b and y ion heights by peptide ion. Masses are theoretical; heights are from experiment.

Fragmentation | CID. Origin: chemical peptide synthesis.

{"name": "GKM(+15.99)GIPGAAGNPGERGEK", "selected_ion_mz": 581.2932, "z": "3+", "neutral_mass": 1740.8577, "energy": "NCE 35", "mz_array": [186.124,333.177,364.692,386.701,443.723,472.233,485.742,489.278,503.265,507.752,534.269,543.270,562.779,571.781,620.307,627.301,675.342,676.849,705.351,728.376,772.395,778.878,798.383,799.413,856.435,886.438,943.459,970.477,1014.496,1239.608], "intensity_array": [7,3,1,10,2,4,5,3,22,3,2,5,12,33,61,1,2,4,58,2,15,100,6,4,2,1,2,4,2,3], "label": ["b2","y3","b8^2","y7^2","y8^2","y9^2","b11^2","y4","b5","y10^2","b12^2","y11^2","b13^2","y12^2","y13^2","b14^2","y6","y14^2","b15^2","b8","y7","y16^2","b17^2","b9","b10","y8","y9","b11","y10","y13"]}

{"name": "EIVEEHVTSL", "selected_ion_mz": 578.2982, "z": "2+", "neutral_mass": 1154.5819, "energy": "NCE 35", "mz_array": [219.134,243.134,320.182,342.202,407.701,419.250,457.235,469.235,471.245,512.751,513.777,556.309,685.352,737.346,814.394,836.415,913.463,937.463,1024.495], "intensity_array": [100,32,20,10,8,8,78,12,10,68,5,73,39,5,83,22,86,63,17], "label": ["y2","b2","y3","b3","y7^2","y4","y8^2","b8^2","b4","b9^2","y9^2","y5","y6","b6","y7","b7","y8","b8","b9"]}

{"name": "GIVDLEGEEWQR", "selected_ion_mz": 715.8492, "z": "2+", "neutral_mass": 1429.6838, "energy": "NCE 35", "mz_array": [270.181,303.178,385.208,489.257,498.292,523.749,581.262,618.299,627.335,630.796,684.356,747.342,804.363,813.399,933.406,942.441,1046.490,1128.521,1161.517,1256.579,1260.585], "intensity_array": [4,12,8,36,21,3,4,36,45,36,10,18,100,20,60,21,13,15,26,16,4], "label": ["b3","y2","b4","y3","b5","y8^2","y9^2","y4","b6","y10^2","b7","y5","y6","b8","y7","b9","y8","b10","y9","b11","y10"]}

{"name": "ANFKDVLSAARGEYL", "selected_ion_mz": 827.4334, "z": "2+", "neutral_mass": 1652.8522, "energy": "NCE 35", "mz_array": [295.165,333.156,390.206,438.235,461.251,481.229,490.264,539.798,576.278,587.322,597.312,615.833,637.330,661.359,675.346,680.354,708.367,734.893,761.886,779.405,788.430,791.915,866.437,875.462,946.499,979.521,1017.536,1078.589,1173.637,1193.616,1230.659,1321.711,1359.702,1468.779], "intensity_array": [3,6,3,1,3,5,3,2,15,14,3,3,15,20,19,41,23,16,100,25,18,6,77,9,6,66,5,41,5,71,1,11,5,2], "label": ["y2","b3","y7^2","b8^2","b4","y4","y9^2","y10^2","b5","b11^2","y11^2","b12^2","y5","y12^2","b6","b13^2","y6","y13^2","b14^2","y7","b7","y14^2","y8","b8","b9","y9","b10","y10","b11","y11","b12","y12","b13","y13"]}

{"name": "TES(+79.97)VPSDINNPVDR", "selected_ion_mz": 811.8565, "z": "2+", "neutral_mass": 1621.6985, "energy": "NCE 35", "mz_array": [231.098,398.096,486.267,497.164,563.778,594.217,600.310,613.312,681.249,696.811,714.353,761.333,796.276,827.437,942.464,1023.403,1029.496,1126.549,1137.446,1225.617,1448.594], "intensity_array": [1,2,13,1,12,1,5,2,2,5,14,2,3,6,2,1,2,100,3,2,1], "label": ["b2","b3","y4","b4","y10^2","b5","y5","y11^2","b6","y12^2","y6","y13^2","b7","y7","y8","b9","y9","y10","b10","y11","b13"]}

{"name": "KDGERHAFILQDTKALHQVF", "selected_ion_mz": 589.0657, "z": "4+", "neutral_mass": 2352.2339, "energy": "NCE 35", "mz_array": [265.155,389.880,393.213,396.212,397.699,421.748,432.567,471.233,472.272,504.592,520.624,527.775,530.272,544.303,570.969,608.664,642.023,643.356,648.346,650.356,654.350,697.036,704.045,705.860,706.898,714.393,723.353,730.059,742.387,756.384,780.433,794.390,815.951,981.021], "intensity_array": [5,14,2,4,4,2,4,9,64,9,4,9,5,39,5,5,4,5,9,4,39,100,14,55,68,7,4,50,71,11,4,4,4,2], "label": ["y2","b10^3","y3","y10^3","b7^2","y7^2","b11^3","b8^2","y8^2","b13^3","y13^3","b9^2","y4","y14^3","b15^3","b16^3","y16^3","y5","b11^2","y11^2","b17^3","b18^3","y18^3","b12^2","y12^2","y6","b6","b19^3","y19^3","b13^2","y13^2","b7","y14^2","b17^2"]}

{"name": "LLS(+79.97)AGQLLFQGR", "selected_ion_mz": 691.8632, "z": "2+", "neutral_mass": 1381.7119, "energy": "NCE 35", "mz_array": [227.175,232.140,360.199,367.221,394.174,431.251,507.267,522.232,578.779,620.352,635.321,650.291,733.436,763.375,861.494,876.459,918.516,989.553,1023.527,1151.586,1156.551,1208.608], "intensity_array": [5,12,23,14,7,10,100,2,10,48,10,3,36,3,13,3,34,11,1,4,16,1], "label": ["b2","y2","y3","y6^2","b3","y7^2","y4","b5","y10^2","y5","y11^2","b6","y6","b7","y7","b8","y8","y9","b9","b10","y10","b11"]}

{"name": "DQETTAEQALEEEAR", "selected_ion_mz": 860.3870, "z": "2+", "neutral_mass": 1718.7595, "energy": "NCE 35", "mz_array": [244.093,246.156,373.135,375.199,474.183,504.241,573.275,575.231,623.799,633.284,646.268,674.323,738.844,746.368,775.310,802.874,817.405,903.369,945.464,974.406,1074.506,1087.490,1145.543,1216.533,1246.591,1345.575,1347.639,1474.618,1476.681,1545.655], "intensity_array": [3,5,13,21,12,68,2,8,1,100,23,5,15,74,32,10,76,24,75,41,97,52,70,43,54,23,39,19,17,14], "label": ["b2","y2","b3","y3","b4","y4","y10^2","b5","y11^2","y5","b6","y12^2","y13^2","y6","b7","y14^2","y7","b8","y8","b9","y9","b10","y10","b11","y11","b12","y12","b13","y13","b14"]}

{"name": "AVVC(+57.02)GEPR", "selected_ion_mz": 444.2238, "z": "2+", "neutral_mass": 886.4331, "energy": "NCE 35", "mz_array": [171.113,270.181,272.172,309.637,359.171,401.214,408.705,430.212,458.236,487.233,616.276,618.266,717.335], "intensity_array": [11,9,14,3,100,2,2,9,18,1,10,34,31], "label": ["b2","b3","y2","y5^2","y6^2","y3","y7^2","b4","y4","b5","b6","y5","y6"]}

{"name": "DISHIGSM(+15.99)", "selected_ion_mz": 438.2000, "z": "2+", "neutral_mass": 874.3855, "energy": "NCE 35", "mz_array": [166.053,229.118,253.085,310.107,316.150,380.687,423.191,453.209,560.250,566.293,623.315,647.282,710.347], "intensity_array": [5,26,5,6,2,3,9,4,3,8,7,100,7], "label": ["y1","b2","y2","y3","b3","y7^2","y4","b4","y5","b5","b6","y6","b7"]}

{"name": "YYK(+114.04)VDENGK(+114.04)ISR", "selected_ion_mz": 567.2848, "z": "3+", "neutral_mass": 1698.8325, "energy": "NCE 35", "mz_array": [175.119,262.151,309.190,327.134,334.674,337.701,375.235,392.187,394.722,456.709,459.244,513.730,516.757,542.241,569.272,617.373,663.310,668.340,674.394,687.360,719.852,763.368,768.892,783.367,788.437,912.410,917.480,1026.453,1032.507,1083.474], "intensity_array": [10,46,7,15,1,27,100,2,22,10,23,12,35,47,2,14,33,26,37,79,14,16,21,43,10,17,3,9,3,3], "label": ["y1","y2","y4^2","b2","b4^2","y5^2","y3","b5^2","y6^2","b6^2","y7^2","b7^2","y8^2","b8^2","b3","y4","b9^2","b4","y5","y10^2","b10^2","b11^2","y11^2","b5","y6","b6","y7","b7","y8","b8"]}